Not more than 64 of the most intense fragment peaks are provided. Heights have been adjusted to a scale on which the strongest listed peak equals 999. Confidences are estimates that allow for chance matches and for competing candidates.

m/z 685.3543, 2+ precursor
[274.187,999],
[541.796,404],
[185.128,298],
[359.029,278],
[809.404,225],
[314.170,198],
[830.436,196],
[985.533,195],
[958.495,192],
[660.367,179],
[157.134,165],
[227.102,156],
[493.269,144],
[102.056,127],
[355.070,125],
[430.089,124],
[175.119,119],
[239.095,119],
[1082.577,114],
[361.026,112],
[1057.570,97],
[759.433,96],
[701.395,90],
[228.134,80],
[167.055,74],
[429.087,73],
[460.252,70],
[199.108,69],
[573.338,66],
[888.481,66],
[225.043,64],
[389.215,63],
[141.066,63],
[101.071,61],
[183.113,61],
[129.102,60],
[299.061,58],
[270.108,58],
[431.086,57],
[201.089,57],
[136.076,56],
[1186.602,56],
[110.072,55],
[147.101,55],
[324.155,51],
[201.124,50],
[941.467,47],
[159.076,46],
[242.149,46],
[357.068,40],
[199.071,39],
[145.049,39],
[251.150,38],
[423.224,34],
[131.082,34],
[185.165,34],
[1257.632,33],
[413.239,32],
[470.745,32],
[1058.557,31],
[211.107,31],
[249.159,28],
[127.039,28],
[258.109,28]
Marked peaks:
175.12,y1
274.19,y2
389.22,y3
660.37,y6
759.43,y7
888.48,y8
985.53,y9
493.27,y9^2+
1082.58,y10
541.80,y10^2+
159.08,b2
141.07,b2-18
270.11,b3-18
131.08,a2
324.16,internal EPP
423.22,internal PPEV
102.06,Imm-E
Suggested sequence: ASEPPEVGTIDVR
Match confidence: 99%
Also possible: none found
Modified residues: none | Molecular formula: C58H96N16O22 | From protein: Calponin-homology (CH) domain-containing protein (CHLRE_17g704300v5, A0A2K3CP55) | Species: Chlamydomonas reinhardtii | Precursor neutral mass: 1368.694 Da | Order taken from the database: A1-S2, G8-I10
Looks chimeric with: IAEVQEQIADVR (2+, m/z 685.87): b2 185.13, b3 314.17, b4 413.24, y4 460.25, y5 573.34, y6 701.40, y7 830.44, y8 958.50, y9 1057.57, y10 1186.60

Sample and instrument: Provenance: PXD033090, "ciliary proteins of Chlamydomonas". The sample derives from Chlamydomonas reinhardtii. The study asks how different transition zone proteins control the protein composition of cilia in Chlamydomonas reinhardtii. Cilia were isolated from wild type and three transition zone mutants (tctn1, cep290, nphp4) and profiled by label-free proteomics. The digestion used trypsin. Measured on Q Exactive HF (HCD).